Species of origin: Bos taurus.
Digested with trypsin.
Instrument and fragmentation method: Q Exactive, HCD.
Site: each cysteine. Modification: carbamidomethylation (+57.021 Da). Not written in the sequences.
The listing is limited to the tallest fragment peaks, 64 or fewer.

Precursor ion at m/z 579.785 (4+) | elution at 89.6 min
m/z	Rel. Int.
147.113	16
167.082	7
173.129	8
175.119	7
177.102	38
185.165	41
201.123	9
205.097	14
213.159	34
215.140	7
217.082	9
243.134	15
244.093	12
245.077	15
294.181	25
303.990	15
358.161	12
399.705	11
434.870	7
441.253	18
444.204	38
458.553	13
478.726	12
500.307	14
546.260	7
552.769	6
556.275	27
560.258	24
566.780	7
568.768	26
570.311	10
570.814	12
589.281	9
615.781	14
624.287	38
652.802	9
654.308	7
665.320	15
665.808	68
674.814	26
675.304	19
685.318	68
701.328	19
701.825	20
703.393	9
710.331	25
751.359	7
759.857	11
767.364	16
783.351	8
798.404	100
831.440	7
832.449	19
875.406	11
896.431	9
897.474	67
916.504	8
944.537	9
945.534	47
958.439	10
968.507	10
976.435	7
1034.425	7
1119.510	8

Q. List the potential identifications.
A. DEKPRDQSYQTAVLEDFFK
Match probability: 0.99

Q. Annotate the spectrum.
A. 147.113: y1+, 294.181: y2+, 441.253: y3+, 556.275: y4+, 685.318: y5+, 798.404: y6+, 399.705: y6++, 897.474: y7+, 968.507: y8+, 245.077: b2+, 478.726: b8++, 1119.510: b9+, 560.258: b9++, 624.287: b10++, 674.814: b11++, 710.331: b12++, 759.857: b13++, 615.781: b10-NH3++, 665.808: b11-H2O++, 701.328: b12-H2O++, 751.359: b13-NH3++, 217.082: a2+, 185.165: int. VL-CO, 213.159: int. VL, 215.140: int. LE-CO, 243.134: int. LE, 244.093: int. DQ, 358.161: int. LED, 701.825: b12-H2O++ isotope

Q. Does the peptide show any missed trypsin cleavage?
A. The missed-cleavage count is 1, with no cut after R5.

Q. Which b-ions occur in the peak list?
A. b2, b8, b9, b10, b11, b12 and b13.

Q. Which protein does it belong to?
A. peptidylprolyl isomerase (FKBP7, F6RD06), residues 181 to 199.

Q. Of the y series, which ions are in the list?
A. y1, y2, y3, y4, y5, y6, y7 and y8.